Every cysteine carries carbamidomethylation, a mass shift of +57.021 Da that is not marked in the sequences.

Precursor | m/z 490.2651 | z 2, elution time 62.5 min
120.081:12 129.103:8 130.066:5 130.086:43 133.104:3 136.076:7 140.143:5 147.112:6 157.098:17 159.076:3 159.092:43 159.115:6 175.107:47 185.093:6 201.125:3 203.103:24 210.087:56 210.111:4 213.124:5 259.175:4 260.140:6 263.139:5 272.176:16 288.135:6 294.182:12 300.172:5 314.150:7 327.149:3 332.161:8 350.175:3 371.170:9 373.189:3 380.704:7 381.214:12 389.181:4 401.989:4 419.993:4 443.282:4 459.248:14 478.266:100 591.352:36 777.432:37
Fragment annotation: y(1)+ +K at 147.112; y(2)+ +F at 294.182; y(3)+ +S at 381.214; y(4)+ +P at 478.266; y(5)+ +L at 591.352; y(6)+ +W at 777.432; b(2)+ +TT at 203.103; b(3)+ +W at 389.181; y(1)-H2O+ at 129.103; y(1)-NH3+ at 130.086; y(6)-NH3++ at 380.704; b(2)-H2O+ at 185.093; b(3)-H2O+ at 371.170; a(2)+ at 175.107; TW-CO internal at 260.140; WL-CO internal at 272.176; TW internal at 288.135; WL internal at 300.172; PSF-H2O internal at 314.150; PSF internal at 332.161; immonium F at 120.081; immonium W at 159.092
Shortlist:
#1 TTWLPSFK (99%)
Modified residues: none | Share of listed intensity explained: 74% | Protein match: beta-glucosidase (AO090701000274, Q2U8V9) | Organism: Aspergillus oryzae

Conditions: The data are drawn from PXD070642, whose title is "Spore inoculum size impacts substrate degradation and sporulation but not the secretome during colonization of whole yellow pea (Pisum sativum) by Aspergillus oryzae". Organisms in this study: Lathyrus oleraceus and Aspergillus oryzae RIB40. The study asks how spore inoculum size affects solid-state fermentation of whole yellow pea by Aspergillus oryzae, grown for 7 days. Aqueous extracts of colonized peas from different inoculum sizes were compared by secretome proteomics, alongside enzyme assays, colonization, biomass loss and sporulation. Aqueous extracts of colonized peas; SDC lysis, TCEP/CAA reduction-alkylation, Lys-C/trypsin digestion, C18 cleanup; nanoLC C18 85 min gradient, Orbitrap Exploris 480 DDA HCD, technical triplicates. Recorded for this sample: material: aqueous extract of colonized pea; time: 7 days; medium: whole yellow pea (solid-state fermentation). Enzyme: trypsin. Instrument of acquisition: Orbitrap Exploris 480.